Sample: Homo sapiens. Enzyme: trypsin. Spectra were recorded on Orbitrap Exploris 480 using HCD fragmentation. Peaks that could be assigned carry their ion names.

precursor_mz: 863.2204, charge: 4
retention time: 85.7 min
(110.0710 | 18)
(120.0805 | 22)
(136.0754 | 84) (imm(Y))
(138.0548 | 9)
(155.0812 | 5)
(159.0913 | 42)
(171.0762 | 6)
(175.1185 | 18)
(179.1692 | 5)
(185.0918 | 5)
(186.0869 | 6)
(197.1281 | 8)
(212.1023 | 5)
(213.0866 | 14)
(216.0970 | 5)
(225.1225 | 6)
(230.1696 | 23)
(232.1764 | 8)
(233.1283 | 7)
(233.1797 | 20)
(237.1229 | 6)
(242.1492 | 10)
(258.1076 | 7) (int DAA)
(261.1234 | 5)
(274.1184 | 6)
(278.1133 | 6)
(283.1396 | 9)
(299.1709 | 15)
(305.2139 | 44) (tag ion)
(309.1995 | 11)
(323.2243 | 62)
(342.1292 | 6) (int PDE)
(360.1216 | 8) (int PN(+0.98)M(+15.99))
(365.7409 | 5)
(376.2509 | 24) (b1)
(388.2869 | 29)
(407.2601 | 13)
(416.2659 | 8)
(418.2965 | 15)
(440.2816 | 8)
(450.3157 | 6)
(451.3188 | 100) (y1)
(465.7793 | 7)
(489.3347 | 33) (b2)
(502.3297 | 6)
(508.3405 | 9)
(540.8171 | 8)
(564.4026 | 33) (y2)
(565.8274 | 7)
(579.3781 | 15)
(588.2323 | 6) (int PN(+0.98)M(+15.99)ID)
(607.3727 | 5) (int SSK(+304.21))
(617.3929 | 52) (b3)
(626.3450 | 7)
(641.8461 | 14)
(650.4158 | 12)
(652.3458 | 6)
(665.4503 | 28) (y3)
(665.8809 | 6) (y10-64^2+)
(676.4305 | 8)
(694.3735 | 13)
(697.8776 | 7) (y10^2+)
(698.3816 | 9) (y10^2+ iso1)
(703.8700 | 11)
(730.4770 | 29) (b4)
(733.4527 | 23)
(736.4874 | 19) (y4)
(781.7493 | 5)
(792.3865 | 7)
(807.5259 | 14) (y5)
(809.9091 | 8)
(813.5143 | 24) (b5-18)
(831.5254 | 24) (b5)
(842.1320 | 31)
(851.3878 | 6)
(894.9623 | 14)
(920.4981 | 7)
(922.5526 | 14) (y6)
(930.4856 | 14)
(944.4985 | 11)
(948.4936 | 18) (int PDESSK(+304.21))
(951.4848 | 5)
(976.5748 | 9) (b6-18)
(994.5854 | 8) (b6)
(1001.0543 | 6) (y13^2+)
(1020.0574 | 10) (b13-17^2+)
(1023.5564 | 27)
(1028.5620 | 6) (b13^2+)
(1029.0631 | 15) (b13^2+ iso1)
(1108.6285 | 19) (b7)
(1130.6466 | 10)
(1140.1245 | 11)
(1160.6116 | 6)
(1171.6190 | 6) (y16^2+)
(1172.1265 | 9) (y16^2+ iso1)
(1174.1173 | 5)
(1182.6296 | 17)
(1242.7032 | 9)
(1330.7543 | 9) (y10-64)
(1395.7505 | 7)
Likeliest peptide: (+304.21)-AIQLTYNPDESSK(+304.21)PN(+0.98)M(+15.99)IDAATLK(+304.21) (65%); alternatively (+304.21)-AIQLTYNPDESSK(+304.21)P(+15.99)N(+0.98)MIDAATLK(+304.21) (30%)
Source protein: Fibrinogen gamma chain (FGG, P02679)